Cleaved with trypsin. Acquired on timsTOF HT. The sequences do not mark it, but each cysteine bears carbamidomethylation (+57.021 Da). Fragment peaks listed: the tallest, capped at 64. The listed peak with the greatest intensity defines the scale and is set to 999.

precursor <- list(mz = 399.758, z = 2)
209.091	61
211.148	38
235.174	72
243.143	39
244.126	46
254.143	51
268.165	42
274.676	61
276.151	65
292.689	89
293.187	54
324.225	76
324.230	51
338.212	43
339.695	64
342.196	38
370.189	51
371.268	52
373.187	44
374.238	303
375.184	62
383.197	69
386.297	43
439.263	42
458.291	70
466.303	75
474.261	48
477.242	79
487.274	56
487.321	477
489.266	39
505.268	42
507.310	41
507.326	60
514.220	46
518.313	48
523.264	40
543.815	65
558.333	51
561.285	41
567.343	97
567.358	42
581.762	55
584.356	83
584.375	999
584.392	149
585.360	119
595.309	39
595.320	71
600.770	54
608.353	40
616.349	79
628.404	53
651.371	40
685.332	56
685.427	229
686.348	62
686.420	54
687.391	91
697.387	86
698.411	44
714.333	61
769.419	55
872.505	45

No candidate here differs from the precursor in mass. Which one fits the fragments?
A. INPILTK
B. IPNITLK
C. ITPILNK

Candidate C. Count the b and y ions that match: 1 for A, 2 for B and 5 for C.

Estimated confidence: 0.90
Peak identities:
y2-H2O	243.143
y2-NH3	244.126
y5(2+)	292.689
PIL internal	324.225
y3	374.238
y4	487.321
y5-NH3	567.343
y5	584.375
y6	685.427